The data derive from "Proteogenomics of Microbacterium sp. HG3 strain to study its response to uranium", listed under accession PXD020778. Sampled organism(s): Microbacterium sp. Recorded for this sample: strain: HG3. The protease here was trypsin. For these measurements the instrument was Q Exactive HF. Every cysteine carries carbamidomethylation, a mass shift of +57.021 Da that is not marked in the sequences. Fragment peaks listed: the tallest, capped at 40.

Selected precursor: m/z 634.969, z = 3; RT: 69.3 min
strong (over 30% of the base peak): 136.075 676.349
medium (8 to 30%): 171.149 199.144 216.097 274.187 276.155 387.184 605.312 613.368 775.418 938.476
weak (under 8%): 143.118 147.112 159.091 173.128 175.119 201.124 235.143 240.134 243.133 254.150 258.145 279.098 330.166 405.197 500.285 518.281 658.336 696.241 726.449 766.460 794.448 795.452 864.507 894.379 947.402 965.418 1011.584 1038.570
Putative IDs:
1) VVSQSDYDAYVASLEEK	confident
PTMs: none; Intensity explained: 76%; Bond coverage: 10 of 16; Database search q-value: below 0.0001; Residues whose order the peaks leave open: S3-D8
Fragment ions:
mz,ion
136.08,imm. Y
676.35,y6
775.42,y7
171.15,a2
605.31,y5
276.16,y2
216.10,SQ internal
387.18,y3-H2O
938.48,y8
199.14,b2
258.15,y2-H2O
965.42,b9
405.20,y3
279.10,DY internal
518.28,y4
173.13,SL-CO internal
147.11,y1
894.38,b8
330.17,y6-NH3++
201.12,SL internal
658.34,y6-H2O
243.13,LE internal
947.40,b9-H2O